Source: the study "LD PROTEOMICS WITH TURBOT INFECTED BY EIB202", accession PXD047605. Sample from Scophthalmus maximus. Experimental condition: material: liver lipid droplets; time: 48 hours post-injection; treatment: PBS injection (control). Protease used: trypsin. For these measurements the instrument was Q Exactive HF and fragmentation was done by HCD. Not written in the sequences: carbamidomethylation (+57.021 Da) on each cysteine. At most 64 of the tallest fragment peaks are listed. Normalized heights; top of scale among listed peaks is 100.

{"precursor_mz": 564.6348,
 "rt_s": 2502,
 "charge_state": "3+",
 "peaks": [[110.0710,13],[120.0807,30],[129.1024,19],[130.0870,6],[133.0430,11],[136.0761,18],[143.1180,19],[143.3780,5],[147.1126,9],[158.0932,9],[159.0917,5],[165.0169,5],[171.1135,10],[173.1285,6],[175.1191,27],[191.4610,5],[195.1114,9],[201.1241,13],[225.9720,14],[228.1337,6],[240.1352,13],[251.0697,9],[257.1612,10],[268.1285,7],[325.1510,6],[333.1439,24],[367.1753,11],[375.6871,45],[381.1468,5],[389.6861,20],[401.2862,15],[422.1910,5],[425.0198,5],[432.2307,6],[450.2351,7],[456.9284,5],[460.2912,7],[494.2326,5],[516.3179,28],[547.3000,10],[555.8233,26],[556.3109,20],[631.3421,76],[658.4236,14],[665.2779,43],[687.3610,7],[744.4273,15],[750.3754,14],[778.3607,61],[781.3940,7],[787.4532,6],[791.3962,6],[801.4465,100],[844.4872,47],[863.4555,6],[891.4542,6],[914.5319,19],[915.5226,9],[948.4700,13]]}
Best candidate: FHHENIIGIN[+0.9840]DILR 99%
Elemental formula: C76H118N22O22
Calculated mass: 1690.8791 Da
Precursor mass error: +2.0 ppm
Cleavages seen: 9 of 13
Protein match: Mitogen-activated protein kinase (MAPK3, A0A2U9CQ58)
Measured neutral mass: 1690.883 Da
Order not fixed by the main ion series: F1-H3, E4-N5
Explained peaks: y7 = 801.4465, y5 = 631.3421, b6 = 778.3607, b5 = 665.2779, imm(F) = 120.0807, y4 = 516.3179, y1 = 175.1191, b5^2 = 333.1439, b6^2 = 389.6861, y8 = 914.5319, internal IG-CO = 143.1180, y3 = 401.2862, y6 = 744.4273, imm(H) = 110.0710, b8 = 948.4700, internal IG = 171.1135, y1-NH3 = 158.0932, a7 = 863.4555, b7 = 891.4542, internal NI = 228.1337, internal HENI = 494.2326, b3 = 422.1910